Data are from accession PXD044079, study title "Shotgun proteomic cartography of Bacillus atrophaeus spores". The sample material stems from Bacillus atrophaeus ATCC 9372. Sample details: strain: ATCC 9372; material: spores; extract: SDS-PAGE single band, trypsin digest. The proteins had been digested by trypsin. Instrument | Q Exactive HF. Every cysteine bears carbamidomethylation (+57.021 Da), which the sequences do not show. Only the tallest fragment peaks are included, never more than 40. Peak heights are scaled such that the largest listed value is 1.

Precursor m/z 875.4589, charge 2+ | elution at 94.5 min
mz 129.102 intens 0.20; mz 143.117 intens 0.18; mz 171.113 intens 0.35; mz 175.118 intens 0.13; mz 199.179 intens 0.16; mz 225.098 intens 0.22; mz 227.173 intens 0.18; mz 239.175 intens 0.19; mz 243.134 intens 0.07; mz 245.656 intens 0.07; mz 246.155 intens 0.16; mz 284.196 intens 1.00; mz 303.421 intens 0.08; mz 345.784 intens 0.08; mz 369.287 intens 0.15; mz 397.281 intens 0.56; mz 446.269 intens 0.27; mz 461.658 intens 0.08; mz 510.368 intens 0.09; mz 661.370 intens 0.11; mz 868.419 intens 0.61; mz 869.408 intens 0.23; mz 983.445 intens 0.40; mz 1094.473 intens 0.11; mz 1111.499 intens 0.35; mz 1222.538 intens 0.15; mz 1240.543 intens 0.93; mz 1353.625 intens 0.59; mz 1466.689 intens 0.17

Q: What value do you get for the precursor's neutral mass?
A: 1748.903 Da = 2 × (m/z − 1.00728).

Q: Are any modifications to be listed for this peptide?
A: No, there is none to report.

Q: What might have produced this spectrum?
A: AVLLIEQDGSYDTVAR (almost certain)

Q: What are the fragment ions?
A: 175.118 = y1, 246.155 = y2, 446.269 = y4, 868.419 = y8, 983.445 = y9, 1111.499 = y10, 1240.543 = y11, 1353.625 = y12, 171.113 = b2, 284.196 = b3, 397.281 = b4, 510.368 = b5, 1094.473 = y10-NH3, 1222.538 = y11-H2O, 143.117 = a2, 369.287 = a4, 199.179 = internal LL-CO, 227.173 = internal LL, 243.134 = internal IE

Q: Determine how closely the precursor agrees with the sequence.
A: With a calculated m/z of 875.4545, the error comes to +5.0 ppm.

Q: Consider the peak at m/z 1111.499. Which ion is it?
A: The peak at m/z 1111.499 comes from y10, that is, the last 10 residues (QDGSYDTVAR), charge 1+.

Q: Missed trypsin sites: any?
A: No.

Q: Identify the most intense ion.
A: m/z 284.196 is assigned as b3, that is, the first 3 residues (AVL), charge 1+.